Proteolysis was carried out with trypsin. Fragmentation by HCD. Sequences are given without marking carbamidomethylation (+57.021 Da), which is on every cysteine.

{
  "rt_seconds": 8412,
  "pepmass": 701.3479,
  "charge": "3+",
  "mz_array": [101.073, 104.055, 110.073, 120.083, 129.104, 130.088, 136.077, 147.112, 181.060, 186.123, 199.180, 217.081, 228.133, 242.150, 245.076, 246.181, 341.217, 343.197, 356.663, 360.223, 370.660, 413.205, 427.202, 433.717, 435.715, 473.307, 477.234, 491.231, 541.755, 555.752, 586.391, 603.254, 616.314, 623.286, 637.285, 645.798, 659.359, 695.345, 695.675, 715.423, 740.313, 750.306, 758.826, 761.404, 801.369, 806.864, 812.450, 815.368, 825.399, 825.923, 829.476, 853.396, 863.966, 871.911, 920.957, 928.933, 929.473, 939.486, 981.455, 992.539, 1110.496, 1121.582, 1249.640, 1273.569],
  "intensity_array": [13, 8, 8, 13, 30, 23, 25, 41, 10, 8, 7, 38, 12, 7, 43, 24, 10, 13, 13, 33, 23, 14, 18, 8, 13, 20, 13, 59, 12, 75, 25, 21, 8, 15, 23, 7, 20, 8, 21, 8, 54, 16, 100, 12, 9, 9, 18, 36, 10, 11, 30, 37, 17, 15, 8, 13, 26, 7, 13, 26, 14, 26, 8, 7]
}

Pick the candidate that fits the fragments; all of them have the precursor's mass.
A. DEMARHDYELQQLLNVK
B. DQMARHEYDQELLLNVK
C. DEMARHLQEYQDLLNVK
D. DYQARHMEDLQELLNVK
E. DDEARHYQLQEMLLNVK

Answer: C
Matches among the b and y ions: 15 for A, 9 for B, 26 for C, 10 for D and 9 for E.

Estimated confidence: confident, 99%
Peak assignments: 104.055 immonium M, 110.073 immonium H, 130.088 y1-NH3, 136.077 immonium Y, 147.112 y1, 217.081 a2, 228.133 int LN, 242.150 int LQ, 245.076 b2, 246.181 y2, 341.217 int LLN, 343.197 y3-NH3, 360.223 y3, 370.660 b6 2+, 427.202 b7 2+, 473.307 y4, 491.231 b8 2+, 555.752 b9 2+, 586.391 y5, 603.254 b5, 616.314 y10-H2O 2+, 637.285 b10 2+, 695.345 parent-H2O 3+, 695.675 parent-NH3 3+, 740.313 b6, 750.306 b12-NH3 2+, 758.826 b12 2+, 812.450 y7-NH3, 815.368 b13 2+, 825.399 a7, 829.476 y7, 853.396 b7, 863.966 y14 2+, 871.911 b14 2+, 928.933 b15 2+, 981.455 b8, 992.539 y8, 1110.496 b9, 1121.582 y9, 1249.640 y10, 1273.569 b10